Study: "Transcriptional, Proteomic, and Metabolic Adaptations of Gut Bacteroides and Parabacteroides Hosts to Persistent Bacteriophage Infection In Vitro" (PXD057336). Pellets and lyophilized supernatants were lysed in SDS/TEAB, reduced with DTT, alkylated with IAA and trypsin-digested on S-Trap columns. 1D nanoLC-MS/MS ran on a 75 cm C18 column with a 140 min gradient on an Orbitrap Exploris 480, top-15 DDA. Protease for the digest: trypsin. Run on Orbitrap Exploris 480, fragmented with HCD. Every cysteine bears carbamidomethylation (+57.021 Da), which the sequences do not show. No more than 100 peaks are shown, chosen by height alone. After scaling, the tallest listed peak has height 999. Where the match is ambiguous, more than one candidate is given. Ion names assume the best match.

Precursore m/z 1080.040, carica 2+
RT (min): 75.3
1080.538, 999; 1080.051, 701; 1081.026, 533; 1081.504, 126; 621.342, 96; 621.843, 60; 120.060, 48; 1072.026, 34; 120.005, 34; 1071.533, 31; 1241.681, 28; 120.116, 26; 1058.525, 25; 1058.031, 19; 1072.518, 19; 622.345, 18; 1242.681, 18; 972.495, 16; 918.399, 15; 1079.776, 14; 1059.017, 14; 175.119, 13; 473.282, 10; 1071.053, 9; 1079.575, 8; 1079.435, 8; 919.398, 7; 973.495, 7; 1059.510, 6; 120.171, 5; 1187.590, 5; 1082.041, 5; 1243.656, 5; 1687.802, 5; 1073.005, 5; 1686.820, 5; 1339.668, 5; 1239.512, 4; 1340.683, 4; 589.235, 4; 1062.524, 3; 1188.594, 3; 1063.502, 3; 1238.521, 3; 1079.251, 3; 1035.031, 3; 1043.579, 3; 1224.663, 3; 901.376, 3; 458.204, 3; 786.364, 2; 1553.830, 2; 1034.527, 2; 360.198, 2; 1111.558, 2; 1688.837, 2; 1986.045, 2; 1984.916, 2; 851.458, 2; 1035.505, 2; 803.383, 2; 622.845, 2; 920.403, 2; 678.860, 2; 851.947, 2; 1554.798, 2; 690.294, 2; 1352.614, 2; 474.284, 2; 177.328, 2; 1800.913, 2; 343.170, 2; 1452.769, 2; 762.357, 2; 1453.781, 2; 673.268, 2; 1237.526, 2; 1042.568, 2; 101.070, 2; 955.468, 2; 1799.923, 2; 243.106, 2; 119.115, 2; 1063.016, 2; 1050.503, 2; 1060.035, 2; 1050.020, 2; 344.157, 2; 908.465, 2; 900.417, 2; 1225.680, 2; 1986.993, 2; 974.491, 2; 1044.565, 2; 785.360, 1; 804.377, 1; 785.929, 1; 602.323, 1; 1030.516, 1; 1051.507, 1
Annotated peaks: {"175.119": "y1+ +R", "360.198": "y3+ +GQ", "473.282": "y4+ +I", "602.323": "y5+ +E", "762.357": "y6+ +C", "972.495": "y8+ +PI", "1241.681": "y10+ +LR", "621.342": "y10++", "678.860": "y11++ +D", "785.929": "y13++ +TI", "851.458": "y14++ +M", "908.465": "y15++ +N", "344.157": "b3+ +TNQ", "458.204": "b4+ +N", "589.235": "b5+ +M", "690.294": "b6+ +T", "803.383": "b7+ +I", "918.399": "b8+ +D", "1187.590": "b10+ +LR", "1686.820": "b14+", "343.170": "y3-NH3+", "955.468": "y8-NH3+", "1111.558": "y9-NH3+", "1224.663": "y10-NH3+", "1339.668": "y11-NH3+", "1452.769": "y12-NH3+", "1553.830": "y13-NH3+", "673.268": "b6-NH3+", "785.360": "b7-H2O+", "901.376": "b8-NH3+", "1071.053": "prec-H2O++", "1071.533": "prec-NH3++", "101.070": "imm Q", "474.284": "y4+ iso1", "621.843": "y10++ iso1", "622.345": "y10++ iso2", "622.845": "y10++ iso3", "919.398": "b8+ iso1", "920.403": "b8+ iso2", "973.495": "y8+ iso1", "974.491": "y8+ iso2", "1072.026": "prec-NH3++ iso1", "1188.594": "b10+ iso1", "1242.681": "y10+ iso1", "1340.683": "y11-NH3+ iso1", "1453.781": "y12-NH3+ iso1"}
Possible sequences: {"TNQNMTIDLRPICEIGQR": "almost certain"}
Elemental formula: C88H151N29O30S2 | Intensity explained: 14% | From protein: DNA-directed RNA polymerase subunit beta (rpoB, A0A4Q5HJ40) | Protein positions: 726-743 | Species: Bacteroides intestinalis | Observed mass: 2158.065 Da